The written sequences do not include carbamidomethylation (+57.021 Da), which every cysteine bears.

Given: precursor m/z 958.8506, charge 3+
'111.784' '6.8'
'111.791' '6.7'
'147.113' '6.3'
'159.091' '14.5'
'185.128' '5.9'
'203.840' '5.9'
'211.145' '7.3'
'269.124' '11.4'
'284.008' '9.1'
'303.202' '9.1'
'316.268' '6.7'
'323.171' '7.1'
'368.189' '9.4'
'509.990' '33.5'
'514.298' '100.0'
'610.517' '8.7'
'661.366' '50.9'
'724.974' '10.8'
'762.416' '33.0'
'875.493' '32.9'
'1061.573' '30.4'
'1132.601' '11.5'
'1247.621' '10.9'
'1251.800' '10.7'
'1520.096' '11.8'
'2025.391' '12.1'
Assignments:
y1 +K	147.113
y3 +GV	303.202
y5 +PN	514.298
y6 +F	661.366
y7 +T	762.416
y8 +L	875.493
y9 +W	1061.573
y10 +A	1132.601
b2 +LA	185.128
int(PL)	211.145
int(PNG)	269.124
immonium W	159.091
First choice: LASPLASYVTGAVLVADGGAWLTFPNGVK, fairly high, 90%
Modified residues: none | Theoretical neutral mass: 2873.5327 Da | Source protein: Peroxisomal 2,4-dienoyl-CoA reductase [(3E)-enoyl-CoA-producing] (DECR2, Q9NUI1) | Position in protein: 252-280 | Measured neutral mass: 2873.530 Da

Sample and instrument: Sample source (organism): Homo sapiens. How were the ions fragmented? By HCD.